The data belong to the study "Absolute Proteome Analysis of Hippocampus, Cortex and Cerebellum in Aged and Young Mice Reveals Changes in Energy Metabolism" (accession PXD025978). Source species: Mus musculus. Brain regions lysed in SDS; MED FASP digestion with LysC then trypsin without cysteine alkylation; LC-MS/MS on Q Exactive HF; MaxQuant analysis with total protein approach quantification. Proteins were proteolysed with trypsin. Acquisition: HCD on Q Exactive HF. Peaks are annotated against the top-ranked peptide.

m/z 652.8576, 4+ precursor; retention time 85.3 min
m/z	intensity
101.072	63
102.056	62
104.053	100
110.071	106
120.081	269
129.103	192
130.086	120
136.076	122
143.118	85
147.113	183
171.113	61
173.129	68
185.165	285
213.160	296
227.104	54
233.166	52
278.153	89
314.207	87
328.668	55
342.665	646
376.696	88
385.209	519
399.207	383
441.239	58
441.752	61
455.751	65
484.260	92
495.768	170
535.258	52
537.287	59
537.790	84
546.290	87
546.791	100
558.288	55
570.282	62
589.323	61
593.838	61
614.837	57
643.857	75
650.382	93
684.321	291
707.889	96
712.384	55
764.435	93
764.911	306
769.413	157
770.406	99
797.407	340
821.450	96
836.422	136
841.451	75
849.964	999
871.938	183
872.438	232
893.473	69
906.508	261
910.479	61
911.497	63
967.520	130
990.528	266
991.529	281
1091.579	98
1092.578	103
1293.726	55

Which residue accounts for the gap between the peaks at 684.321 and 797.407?
The peaks are 113.086 apart, matching leucine or isoleucine (L/I) with residue mass 113.084.

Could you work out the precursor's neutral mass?
With 1.00728 as the proton mass, (m/z − 1.00728) × 4 = 2607.401 Da.

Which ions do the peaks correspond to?
147.11 y1 +K; 278.15 y2 +M; 535.26 y4 +EQ; 537.29 y9++; 593.84 y10++ +I; 650.38 y11++ +I; 707.89 y12++ +D; 764.91 y13++ +N; 821.45 y14++ +I; 849.96 y15++ +G; 906.51 y16++ +I; 441.24 b3 +FRH; 570.28 b4 +E; 684.32 b5 +N; 342.67 b5++; 797.41 b6 +I; 399.21 b6++; 910.48 b7 +I; 455.75 b7++; 967.52 b8 +G; 484.26 b8++; 129.10 y1-H2O; 130.09 y1-NH3; 841.45 y15-NH3++; 893.47 b7-NH3; 769.41 a6; 143.12 IG-CO internal; 171.11 IG internal; 101.07 Imm-Q; 102.06 Imm-E; 104.05 Imm-M; 110.07 Imm-H; 120.08 Imm-F

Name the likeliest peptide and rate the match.
1) FRHENIIGINDIIRAPTIEQMK 99%

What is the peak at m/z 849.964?
The peak at m/z 849.964 comes from y15++, that is, the last 15 residues (GINDIIRAPTIEQMK), charge 2+.

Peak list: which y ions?
y1, y2, y4, y9, y10, y11, y12, y13, y14, y15 and y16.

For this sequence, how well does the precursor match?
The calculated m/z is 652.8562, so the error is +2.2 ppm.